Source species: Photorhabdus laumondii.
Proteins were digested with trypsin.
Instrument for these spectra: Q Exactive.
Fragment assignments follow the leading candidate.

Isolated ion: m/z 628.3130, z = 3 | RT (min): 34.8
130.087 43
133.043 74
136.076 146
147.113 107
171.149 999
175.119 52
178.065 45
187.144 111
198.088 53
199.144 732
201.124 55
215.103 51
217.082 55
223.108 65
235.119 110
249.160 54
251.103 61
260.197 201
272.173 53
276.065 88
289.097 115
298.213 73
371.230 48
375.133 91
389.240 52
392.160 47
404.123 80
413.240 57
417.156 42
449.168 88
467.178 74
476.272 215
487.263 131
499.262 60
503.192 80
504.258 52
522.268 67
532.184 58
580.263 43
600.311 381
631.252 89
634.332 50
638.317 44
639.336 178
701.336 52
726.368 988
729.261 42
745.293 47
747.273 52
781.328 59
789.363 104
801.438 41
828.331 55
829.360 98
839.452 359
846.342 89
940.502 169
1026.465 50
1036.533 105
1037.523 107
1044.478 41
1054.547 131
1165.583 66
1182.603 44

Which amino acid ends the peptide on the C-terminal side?
It is lysine (K).

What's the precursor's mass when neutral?
1881.917 Da, calculated as (m/z − 1.00728) × 3.

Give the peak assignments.
m/z 130.087: y1-NH3
m/z 133.043: immonium C(cam)
m/z 136.076: immonium Y
m/z 147.113: y1
m/z 171.149: a2
m/z 199.144: b2
m/z 201.124: IS internal
m/z 215.103: VD internal
m/z 217.082: SE internal
m/z 223.108: SY-CO internal
m/z 251.103: SY internal
m/z 260.197: y2
m/z 276.065: DC[Carbamidomethyl] internal
m/z 289.097: C[Carbamidomethyl]Q internal
m/z 298.213: b3
m/z 371.230: y3-H2O
m/z 375.133: VDC[Carbamidomethyl] internal
m/z 389.240: y3
m/z 404.123: DC[Carbamidomethyl]Q internal
m/z 413.240: b4
m/z 417.156: C[Carbamidomethyl]QQ internal
m/z 467.178: SYSE internal
m/z 476.272: y4
m/z 503.192: VDC[Carbamidomethyl]Q internal
m/z 532.184: DC[Carbamidomethyl]QQ internal
m/z 639.336: y5
m/z 701.336: b6
m/z 726.368: y6
m/z 839.452: y7
m/z 940.502: y8
m/z 1026.465: b9-H2O
m/z 1036.533: y9-H2O
m/z 1037.523: y9-NH3
m/z 1044.478: b9
m/z 1054.547: y9
m/z 1165.583: y10-NH3
m/z 1182.603: y10

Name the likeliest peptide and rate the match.
1) VVVDC[Carbamidomethyl]QQNTISYSELK (prob. 99%)

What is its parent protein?
Protein YebF (yebF, Q7N3M3), residues 109 to 124.

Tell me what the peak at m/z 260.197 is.
The peak at m/z 260.197 is the ion y2, which here means the last 2 residues (LK), charge 1+.

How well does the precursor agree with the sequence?
The calculated m/z equals 628.3120; accordingly, the error equals +1.6 ppm.